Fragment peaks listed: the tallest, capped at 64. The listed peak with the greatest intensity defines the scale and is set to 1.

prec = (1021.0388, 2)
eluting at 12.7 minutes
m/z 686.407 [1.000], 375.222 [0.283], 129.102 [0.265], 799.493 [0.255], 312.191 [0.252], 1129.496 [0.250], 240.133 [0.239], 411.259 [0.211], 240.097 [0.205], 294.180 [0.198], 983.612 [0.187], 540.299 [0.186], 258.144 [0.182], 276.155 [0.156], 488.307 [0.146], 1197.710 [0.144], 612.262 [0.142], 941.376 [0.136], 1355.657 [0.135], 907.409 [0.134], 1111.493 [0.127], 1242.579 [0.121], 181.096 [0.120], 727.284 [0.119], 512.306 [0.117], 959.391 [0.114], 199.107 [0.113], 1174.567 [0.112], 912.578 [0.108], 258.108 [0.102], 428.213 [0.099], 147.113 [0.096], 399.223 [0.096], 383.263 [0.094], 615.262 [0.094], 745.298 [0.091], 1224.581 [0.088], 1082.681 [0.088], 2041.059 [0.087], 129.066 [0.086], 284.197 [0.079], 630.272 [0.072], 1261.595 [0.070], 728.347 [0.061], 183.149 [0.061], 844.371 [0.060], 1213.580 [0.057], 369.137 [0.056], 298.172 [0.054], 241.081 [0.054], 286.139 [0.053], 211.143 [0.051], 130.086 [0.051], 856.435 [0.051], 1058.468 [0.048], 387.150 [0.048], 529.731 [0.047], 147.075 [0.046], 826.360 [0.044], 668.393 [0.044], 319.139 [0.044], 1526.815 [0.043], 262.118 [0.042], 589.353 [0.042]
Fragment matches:
- y1, 147.113
- y2, 276.155
- y3, 375.222
- y4, 488.307
- y5, 589.353
- y6, 686.407
- y7, 799.493
- y8, 912.578
- y9, 983.612
- y10, 1082.681
- y11, 1197.710
- y14, 1526.815
- b2, 258.108
- b3, 387.150
- b5, 630.272
- b6, 745.298
- b7, 844.371
- b8, 959.391
- b9, 1058.468
- b9^2+, 529.731
- b10, 1129.496
- b11, 1242.579
- b12, 1355.657
- y1-18, 129.102
- y1-17, 130.086
- y2-18, 258.144
- y6-18, 668.393
- b2-18, 240.097
- b2-17, 241.081
- b3-18, 369.137
- b5-18, 612.262
- b6-18, 727.284
- b7-18, 826.360
- b8-18, 941.376
- b10-18, 1111.493
- b11-18, 1224.581
- p, 2041.059
- int PT-18, 181.096
- int LP-28, 183.149
- int PT, 199.107
- int LP, 211.143
- int VAL, 284.197
- int DVA, 286.139
- int LPT-18, 294.180
- int LPT, 312.191
- int DVAL, 399.223
- int PTIV, 411.259
- int PTIVE, 540.299
Sequence: EQEKDDVDVALLPTIVEK
Confidence: very high
Not ruled out: n/a
Molecular formula: C89H149N21O33; Share of listed intensity explained: 83%; Bonds covered: 16 of 17; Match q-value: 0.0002; Measured neutral mass: 2040.063 Da; Order taken from the database: E1-Q2

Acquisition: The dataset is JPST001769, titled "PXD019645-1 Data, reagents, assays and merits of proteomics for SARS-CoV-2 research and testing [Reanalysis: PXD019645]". Digest: trypsin. The measurements were made on Orbitrap Fusion Lumos.